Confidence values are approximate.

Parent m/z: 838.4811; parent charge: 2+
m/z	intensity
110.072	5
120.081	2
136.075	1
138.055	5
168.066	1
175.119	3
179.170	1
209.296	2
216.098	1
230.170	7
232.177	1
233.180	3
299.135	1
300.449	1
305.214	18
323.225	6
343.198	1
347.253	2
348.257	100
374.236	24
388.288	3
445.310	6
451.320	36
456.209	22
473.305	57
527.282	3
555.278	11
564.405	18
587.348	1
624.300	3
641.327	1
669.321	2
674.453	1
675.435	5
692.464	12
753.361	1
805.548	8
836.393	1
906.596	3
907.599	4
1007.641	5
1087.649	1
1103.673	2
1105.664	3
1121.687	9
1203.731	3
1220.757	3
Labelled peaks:
451.320,y1 +K[TMTpro]
564.405,y2 +I
692.464,y3 +Q
805.548,y4 +L
906.596,y5 +T
1007.641,y6 +T
1121.687,y7 +N
1220.757,y8 +V
456.209,b1 +[TMTpro]-C[Trioxidation]
555.278,b2 +V
669.321,b3 +N
674.453,y3-18
675.435,y3-17
1103.673,y7-18
1203.731,y8-17
527.282,a2
641.327,a3
343.198,int. TLQ
305.214,tag ion
Candidate: [TMTpro]-C[Trioxidation]VNTTLQIK[TMTpro], probability 90%
Theoretical neutral mass: 1674.9472 Da
Error: +0.3 ppm
Share of listed intensity explained: 40%
Backbone bonds with an ion: 8 of 8
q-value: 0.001
From protein: Adenylyl cyclase-associated protein 1 (CAP1, Q01518)
Protein positions: 356-364
Taxon: Homo sapiens
Precursor neutral mass: 1674.948 Da
Residues whose order the peaks leave open: none

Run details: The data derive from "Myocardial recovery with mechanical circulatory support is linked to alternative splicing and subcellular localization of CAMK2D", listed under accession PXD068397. Source organism: Homo sapiens. The study seeks molecular signatures of myocardial recovery (reverse remodeling) after left ventricular assist device support in heart failure. Paired pre- and post-LVAD myocardial samples from responders and non-responders, plus non-failing control hearts, were profiled by RNA-seq and TMT proteomics and phosphoproteomics, with follow-up in rodent cardiomyocytes and engineered heart tissues. Enzyme: trypsin. Mass spectrometer: Q Exactive HF-X. Fragment m/z values are singly charged equivalents where a charge could be assigned, and as recorded otherwise.